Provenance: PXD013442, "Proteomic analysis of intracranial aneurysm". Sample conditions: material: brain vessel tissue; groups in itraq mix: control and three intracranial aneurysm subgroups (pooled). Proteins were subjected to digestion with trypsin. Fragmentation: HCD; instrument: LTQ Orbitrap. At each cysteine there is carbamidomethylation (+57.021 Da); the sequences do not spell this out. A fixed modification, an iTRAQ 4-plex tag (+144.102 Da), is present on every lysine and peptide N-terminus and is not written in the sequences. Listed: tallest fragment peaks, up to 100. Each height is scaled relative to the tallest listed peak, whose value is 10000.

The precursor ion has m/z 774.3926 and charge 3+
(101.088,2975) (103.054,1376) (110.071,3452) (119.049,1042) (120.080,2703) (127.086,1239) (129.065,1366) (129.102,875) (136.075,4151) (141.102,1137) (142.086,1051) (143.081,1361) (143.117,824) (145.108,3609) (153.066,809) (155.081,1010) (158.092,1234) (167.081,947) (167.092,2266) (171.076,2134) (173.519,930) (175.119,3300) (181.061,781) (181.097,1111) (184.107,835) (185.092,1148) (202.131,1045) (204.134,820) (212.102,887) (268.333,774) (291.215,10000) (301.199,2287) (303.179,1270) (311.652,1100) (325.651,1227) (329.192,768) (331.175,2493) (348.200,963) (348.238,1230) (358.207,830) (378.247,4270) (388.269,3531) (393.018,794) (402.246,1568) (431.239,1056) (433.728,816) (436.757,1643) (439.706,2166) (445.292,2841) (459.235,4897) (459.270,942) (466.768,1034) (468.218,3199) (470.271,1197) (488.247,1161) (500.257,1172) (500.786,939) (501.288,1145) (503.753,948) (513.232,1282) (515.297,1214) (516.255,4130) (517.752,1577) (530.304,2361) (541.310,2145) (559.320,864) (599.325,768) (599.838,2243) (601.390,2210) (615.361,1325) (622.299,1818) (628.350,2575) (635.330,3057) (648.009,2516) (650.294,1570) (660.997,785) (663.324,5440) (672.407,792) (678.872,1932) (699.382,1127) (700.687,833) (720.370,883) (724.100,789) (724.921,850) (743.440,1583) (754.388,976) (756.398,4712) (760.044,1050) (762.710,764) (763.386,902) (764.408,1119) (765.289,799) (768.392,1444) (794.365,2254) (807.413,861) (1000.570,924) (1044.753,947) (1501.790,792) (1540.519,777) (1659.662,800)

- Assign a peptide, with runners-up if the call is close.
  GEQGFMGNTGPTGAVGDRGPK, probability 0.99

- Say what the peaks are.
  {"F immonium": 120.080, "tag ion": 145.108, "b1": 202.131, "y1": 291.215, "y4++": 301.199, "a2": 303.179, "b2": 331.175, "y2": 388.269, "a3": 431.239, "y7++": 436.757, "y3": 445.292, "b3": 459.235, "y9++": 500.786, "y9++ isotope": 501.288, "b4": 516.255, "y11++": 599.838, "y4": 601.390, "y12++": 628.350, "a5": 635.330, "b5": 663.324, "y13++": 678.872, "y15++": 764.408, "parent-H2O+++": 768.392, "b6": 794.365, "y9": 1000.570}

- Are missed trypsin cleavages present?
  Missed cleavages: 1; C-terminal to R18.

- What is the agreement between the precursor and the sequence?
  Taking 774.3897 as the calculated m/z, the error equals +3.7 ppm.

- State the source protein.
  Collagen alpha-2(IV) chain (COL4A2, P08572), residues 1350 to 1370.

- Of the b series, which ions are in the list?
  b1, b2, b3, b4, b5 and b6.